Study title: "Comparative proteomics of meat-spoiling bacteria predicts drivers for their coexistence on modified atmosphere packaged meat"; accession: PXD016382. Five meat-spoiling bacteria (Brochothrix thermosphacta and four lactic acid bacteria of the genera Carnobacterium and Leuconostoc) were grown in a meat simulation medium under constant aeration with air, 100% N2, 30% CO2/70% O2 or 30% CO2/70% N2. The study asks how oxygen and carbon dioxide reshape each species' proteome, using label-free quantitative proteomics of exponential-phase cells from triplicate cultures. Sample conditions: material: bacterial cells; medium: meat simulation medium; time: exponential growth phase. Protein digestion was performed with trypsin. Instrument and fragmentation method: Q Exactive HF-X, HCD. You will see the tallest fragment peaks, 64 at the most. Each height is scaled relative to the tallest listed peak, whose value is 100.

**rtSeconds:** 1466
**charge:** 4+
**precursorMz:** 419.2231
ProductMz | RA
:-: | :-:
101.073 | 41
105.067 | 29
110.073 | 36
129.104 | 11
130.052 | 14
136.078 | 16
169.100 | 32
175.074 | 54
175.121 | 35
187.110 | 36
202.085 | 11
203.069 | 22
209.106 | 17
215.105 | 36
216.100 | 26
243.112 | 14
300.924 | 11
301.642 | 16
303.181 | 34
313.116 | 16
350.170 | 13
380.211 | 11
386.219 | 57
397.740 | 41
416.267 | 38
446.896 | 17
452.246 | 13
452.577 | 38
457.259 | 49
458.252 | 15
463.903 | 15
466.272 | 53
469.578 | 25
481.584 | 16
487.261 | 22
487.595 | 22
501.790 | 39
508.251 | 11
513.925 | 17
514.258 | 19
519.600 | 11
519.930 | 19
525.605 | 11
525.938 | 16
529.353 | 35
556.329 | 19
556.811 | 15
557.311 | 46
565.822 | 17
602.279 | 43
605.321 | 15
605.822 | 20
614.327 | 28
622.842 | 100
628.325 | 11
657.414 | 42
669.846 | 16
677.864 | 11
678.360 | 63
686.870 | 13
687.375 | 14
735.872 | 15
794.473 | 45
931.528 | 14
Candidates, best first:
1. VDSQNQAHHQLIQR | 0.99
PTMs: none; Formula: C69H112N26O23; Calculated monoisotopic mass: 1672.8394 Da; Mass error: +14.3 ppm; Matched intensity: 61%; Bonds covered: 13 of 13; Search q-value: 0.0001; Organism: Carnobacterium maltaromaticum
Peak assignments: 622.842 y10++, 678.360 y11-NH3++, 175.074 int(DS-CO), 466.272 y7++, 557.311 y9-NH3++, 794.473 y6, 657.414 y5, 101.073 imm Q, 397.740 y6++, 501.790 y8++, 416.267 y3, 110.073 imm H, 215.105 b2, 187.110 a2, 175.121 y1, 529.353 y4, 303.181 y2, 614.327 y10-NH3++, 216.100 int(SQ), 203.069 int(DS), 487.595 y12+++ iso1, 487.261 y12+++, 209.106 int(AH), 565.822 y9++, 525.938 y13+++ iso1, 458.252 y11+++, 243.112 int(QN), 931.528 y7, 687.375 y11++ iso1, 686.870 y11++, 525.605 y13+++
Looks chimeric with: RPGSM(+15.99)GPVAPNR (3+, m/z 418.89): 386.219 y3, 457.259 y4, 556.329 y5, 602.279 b6